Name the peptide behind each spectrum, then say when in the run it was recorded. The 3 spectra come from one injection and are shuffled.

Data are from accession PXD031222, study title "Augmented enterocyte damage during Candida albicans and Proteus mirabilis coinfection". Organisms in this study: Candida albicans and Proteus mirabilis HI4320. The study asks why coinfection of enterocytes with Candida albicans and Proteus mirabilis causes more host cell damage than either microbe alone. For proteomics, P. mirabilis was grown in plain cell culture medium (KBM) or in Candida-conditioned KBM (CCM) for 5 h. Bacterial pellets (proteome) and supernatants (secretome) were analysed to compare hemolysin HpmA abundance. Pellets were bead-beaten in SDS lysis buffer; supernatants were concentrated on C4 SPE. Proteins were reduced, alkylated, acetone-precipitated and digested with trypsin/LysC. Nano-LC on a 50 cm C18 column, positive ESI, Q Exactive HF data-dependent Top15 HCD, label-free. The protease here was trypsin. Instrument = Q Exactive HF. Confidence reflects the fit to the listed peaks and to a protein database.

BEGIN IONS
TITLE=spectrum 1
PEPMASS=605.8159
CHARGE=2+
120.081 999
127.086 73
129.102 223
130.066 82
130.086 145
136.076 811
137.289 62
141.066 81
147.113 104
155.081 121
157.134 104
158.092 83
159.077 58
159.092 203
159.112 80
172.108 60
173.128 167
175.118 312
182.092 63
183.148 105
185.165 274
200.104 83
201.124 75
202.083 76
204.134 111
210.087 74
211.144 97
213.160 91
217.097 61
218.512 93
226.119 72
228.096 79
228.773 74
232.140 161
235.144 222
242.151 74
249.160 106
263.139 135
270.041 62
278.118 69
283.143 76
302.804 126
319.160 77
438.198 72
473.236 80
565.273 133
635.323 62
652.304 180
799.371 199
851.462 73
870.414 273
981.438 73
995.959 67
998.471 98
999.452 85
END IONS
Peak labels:
- 120.081: F immonium
- 175.118: y1
- 185.165: a2
- 870.414: y8
- 799.371: y7
- 652.304: y6
- 232.140: y2
- 565.273: y5
- 998.471: y9
- 213.160: b2
- 158.092: y1-17
- 283.143: y5^2
- 981.438: y9-17
Best match: VIQAFSGFEGR
Certainty: 99%
Elution time: 70.3 minutes

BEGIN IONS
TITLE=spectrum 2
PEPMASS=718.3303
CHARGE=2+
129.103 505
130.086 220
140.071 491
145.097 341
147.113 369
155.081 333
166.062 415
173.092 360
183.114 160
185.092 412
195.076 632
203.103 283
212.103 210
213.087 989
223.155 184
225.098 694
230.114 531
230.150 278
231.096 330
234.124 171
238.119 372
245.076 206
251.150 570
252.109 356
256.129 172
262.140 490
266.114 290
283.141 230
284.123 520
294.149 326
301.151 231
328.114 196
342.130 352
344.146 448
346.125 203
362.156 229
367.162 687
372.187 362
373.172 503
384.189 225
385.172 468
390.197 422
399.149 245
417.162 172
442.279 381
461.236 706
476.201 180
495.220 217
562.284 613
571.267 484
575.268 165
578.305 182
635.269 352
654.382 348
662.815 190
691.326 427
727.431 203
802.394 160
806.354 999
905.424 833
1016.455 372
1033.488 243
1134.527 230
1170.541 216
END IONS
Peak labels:
- 806.354: y7
- 213.087: b2-18
- 905.424: y8
- 461.236: y4
- 562.284: y5
- 284.123: b3-18
- 129.103: y1-18
- 373.172: y3-17
- 262.140: y2
- 385.172: b4-18
- 344.146: internal-VN(+0.98)E
- 691.326: y6
- 390.197: y3
- 1016.455: y9-17
- 147.113: y1
- 372.187: y3-18
- 231.096: b2
- 203.103: a2
- 1033.488: y9
- 301.151: internal-ATQ
- 283.141: internal-ATQ-18
- 1134.527: y10
- 130.086: y1-17
- 346.125: internal-N(+0.98)ET
- 328.114: internal-N(+0.98)ET-18
- 417.162: internal-N(+0.98)ETA
Best match: ETATQVN(+0.98)ETAQDK
Certainty: 98%
Elution time: 19.0 minutes

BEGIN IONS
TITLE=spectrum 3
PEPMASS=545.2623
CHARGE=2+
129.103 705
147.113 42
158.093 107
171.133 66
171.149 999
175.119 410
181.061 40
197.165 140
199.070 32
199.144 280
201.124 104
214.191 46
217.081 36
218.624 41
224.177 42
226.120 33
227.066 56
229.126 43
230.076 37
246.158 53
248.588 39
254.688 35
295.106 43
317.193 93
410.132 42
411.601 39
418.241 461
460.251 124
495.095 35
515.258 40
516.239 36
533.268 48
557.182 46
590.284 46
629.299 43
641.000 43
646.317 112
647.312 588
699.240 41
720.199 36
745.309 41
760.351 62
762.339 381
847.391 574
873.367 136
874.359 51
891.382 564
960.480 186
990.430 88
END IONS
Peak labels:
- 171.149: a2
- 647.312: y7
- 891.382: y9
- 418.241: y4
- 175.119: y1
- 762.339: y8
- 199.144: b2
- 873.367: y9-18
- 158.093: y1-17
- 317.193: y3
- 246.158: y2
- 874.359: y9-17
- 533.268: y5
- 629.299: y7-18
- 745.309: y8-17
- 515.258: y5-18
- 230.076: internal-N(+0.98)GG
- 516.239: y5-17
- 217.081: internal-DT
- 199.070: internal-DT-18
Best match: VVEN(+0.98)GGDTAAR
Certainty: 99%
Elution time: 16.2 minutes